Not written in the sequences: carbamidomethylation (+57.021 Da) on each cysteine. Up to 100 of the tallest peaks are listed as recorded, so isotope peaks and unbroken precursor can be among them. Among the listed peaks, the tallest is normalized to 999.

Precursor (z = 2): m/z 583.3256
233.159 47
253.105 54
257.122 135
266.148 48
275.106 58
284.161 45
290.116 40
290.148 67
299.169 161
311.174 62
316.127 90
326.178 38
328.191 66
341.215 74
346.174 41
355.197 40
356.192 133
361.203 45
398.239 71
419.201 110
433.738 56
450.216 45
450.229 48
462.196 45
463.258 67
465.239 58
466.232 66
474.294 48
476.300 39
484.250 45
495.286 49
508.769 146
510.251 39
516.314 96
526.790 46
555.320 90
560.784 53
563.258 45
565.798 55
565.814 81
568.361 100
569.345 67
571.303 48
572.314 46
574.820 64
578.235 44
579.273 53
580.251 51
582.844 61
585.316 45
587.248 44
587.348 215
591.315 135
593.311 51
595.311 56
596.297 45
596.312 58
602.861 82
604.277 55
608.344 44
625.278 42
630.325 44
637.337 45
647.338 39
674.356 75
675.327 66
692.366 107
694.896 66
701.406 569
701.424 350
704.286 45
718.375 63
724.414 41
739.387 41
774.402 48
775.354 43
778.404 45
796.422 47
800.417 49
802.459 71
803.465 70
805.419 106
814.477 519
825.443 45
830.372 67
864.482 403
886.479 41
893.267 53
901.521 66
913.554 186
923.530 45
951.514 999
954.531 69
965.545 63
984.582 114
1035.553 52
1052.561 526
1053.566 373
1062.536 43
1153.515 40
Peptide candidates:
- ITSYLNLVDK: very high, 99%
Mods: none | Calculated monoisotopic mass: 1164.6390 Da | Mass error: -2.1 ppm | Share of listed intensity explained: 34% | Backbone bonds with an ion: 6 of 9 | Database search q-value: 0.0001 | Organism: Flavobacterium johnsoniae
Fragment annotation: 951.51: y8, 1052.56: y9, 864.48: y7, 1053.57: y9 isotope, 701.42: y6, 692.37: b6, 674.36: b6-H2O, 675.33: b6-NH3, 574.82: prec-NH3(2+), 465.24: b4, 1035.55: y9-NH3, 474.29: y4, 571.30: y5-NH3, 526.79: y9(2+), 284.16: b3-H2O, 361.20: y3

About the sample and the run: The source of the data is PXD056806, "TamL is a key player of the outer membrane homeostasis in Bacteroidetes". Sampled organism(s): Flavobacterium johnsoniae. Sample details: medium: CYE medium. Protease: trypsin. Acquired on timsTOF Pro.